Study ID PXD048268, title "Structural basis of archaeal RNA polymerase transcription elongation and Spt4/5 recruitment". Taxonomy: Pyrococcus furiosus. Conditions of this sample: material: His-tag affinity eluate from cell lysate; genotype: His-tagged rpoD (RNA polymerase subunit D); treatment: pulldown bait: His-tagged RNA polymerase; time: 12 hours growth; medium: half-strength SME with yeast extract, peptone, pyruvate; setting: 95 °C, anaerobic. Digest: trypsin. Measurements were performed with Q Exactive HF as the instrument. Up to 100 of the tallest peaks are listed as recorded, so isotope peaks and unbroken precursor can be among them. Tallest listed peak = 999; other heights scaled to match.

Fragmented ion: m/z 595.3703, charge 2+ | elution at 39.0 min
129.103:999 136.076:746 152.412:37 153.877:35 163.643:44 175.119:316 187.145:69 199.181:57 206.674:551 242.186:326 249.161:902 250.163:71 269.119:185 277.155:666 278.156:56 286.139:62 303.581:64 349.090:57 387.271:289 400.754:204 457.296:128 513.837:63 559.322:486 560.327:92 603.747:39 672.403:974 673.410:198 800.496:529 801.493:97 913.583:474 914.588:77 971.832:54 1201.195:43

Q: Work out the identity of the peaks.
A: 175.119 y1 +R, 387.271 y3 +LV, 559.322 y5 +GD, 672.403 y6 +I, 800.496 y7 +K, 400.754 y7(2+), 913.583 y8 +L, 457.296 y8(2+), 513.837 y9(2+) +L, 277.155 b2 +YL, 249.161 a2, 242.186 internal LK, 286.139 internal IGD, 136.076 Y immonium, 250.163 a2 isotope, 278.156 b2 isotope, 560.327 y5 isotope, 673.410 y6 isotope, 801.493 y7 isotope, 914.588 y8 isotope

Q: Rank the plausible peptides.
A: YLLKIGDLVR
Estimated probability: 99%
Next best: nothing close

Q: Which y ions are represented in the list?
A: y1, y3, y5, y6, y7, y8 and y9.

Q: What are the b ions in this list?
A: b2.